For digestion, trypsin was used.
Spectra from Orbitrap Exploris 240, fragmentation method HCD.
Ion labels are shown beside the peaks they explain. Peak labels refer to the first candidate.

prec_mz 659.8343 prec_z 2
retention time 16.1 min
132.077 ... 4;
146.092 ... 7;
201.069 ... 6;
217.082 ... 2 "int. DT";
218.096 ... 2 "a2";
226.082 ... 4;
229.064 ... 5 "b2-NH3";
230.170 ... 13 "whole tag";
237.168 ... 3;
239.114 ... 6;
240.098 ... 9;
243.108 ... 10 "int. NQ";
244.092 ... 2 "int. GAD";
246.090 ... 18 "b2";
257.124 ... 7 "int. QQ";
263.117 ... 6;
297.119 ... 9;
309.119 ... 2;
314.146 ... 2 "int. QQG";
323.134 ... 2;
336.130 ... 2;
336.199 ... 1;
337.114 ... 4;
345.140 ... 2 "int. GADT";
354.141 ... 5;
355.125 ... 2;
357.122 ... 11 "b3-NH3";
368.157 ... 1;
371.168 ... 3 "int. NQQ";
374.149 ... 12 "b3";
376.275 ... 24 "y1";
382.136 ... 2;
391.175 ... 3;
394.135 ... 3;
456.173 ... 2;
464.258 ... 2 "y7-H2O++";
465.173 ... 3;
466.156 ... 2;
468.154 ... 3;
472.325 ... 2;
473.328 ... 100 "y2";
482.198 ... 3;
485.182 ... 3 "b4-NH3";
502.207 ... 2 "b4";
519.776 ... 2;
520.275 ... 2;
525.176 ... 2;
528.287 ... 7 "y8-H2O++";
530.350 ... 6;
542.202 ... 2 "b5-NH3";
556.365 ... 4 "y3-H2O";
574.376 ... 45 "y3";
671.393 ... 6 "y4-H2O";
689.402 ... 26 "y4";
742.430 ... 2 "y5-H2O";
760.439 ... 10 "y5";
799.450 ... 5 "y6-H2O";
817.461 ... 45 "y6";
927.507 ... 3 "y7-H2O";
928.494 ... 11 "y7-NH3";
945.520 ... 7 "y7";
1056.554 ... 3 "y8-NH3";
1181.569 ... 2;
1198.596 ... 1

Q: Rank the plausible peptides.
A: MNQQGADTPK[TMT6plex] (confidence 99%)

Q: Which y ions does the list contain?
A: y1, y2, y3, y4, y5, y6 and y7.

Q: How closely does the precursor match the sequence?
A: m/z calculated: 659.8348. Resulting error: -0.7 ppm.

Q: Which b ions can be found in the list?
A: b2, b3 and b4.